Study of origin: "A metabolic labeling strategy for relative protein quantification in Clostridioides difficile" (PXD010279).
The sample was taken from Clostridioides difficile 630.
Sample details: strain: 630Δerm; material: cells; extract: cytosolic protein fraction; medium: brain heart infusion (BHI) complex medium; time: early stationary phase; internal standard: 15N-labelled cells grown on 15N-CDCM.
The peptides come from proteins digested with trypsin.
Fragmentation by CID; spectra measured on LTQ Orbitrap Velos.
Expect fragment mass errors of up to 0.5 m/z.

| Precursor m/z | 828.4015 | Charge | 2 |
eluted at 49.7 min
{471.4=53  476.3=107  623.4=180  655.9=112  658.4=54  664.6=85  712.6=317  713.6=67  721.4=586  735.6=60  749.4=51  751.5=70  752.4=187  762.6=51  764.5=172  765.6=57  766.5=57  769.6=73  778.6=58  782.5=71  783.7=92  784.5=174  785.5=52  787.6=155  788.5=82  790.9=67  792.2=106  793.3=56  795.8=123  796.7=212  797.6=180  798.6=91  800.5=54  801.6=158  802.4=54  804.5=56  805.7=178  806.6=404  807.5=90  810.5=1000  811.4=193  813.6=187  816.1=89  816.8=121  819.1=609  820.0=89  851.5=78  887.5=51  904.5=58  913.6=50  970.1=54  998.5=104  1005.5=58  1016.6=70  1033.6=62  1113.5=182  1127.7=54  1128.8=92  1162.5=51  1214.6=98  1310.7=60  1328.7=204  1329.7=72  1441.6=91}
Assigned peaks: y5 at 476.3 | y6 +F at 623.4 | y7 +E at 752.4 | y8 +V at 851.5 | y9 +M(ox) at 998.5 | y10 +D at 1113.5 | y11 +T at 1214.6 | y12 +N at 1328.7 | y13 +L at 1441.6 | y13++ at 721.4 | b6 at 658.4 | b8 +M(ox)V at 904.5 | b9 +E at 1033.6 | y12-H2O at 1310.7 | y12-H2O++ at 655.9 | y13-H2O++ at 712.6 | b8-NH3 at 887.5 | b9-NH3 at 1016.6 | a9 at 1005.5 | p-H2O++ at 819.1 | y12 isotope at 1329.7
Candidate sequences:
- TILNTDM(ox)VEFGGNTK	99%
PTMs: oxidation on M7; Monoisotopic mass: 1654.7872 Da; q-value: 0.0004; Taxon: Clostridioides difficile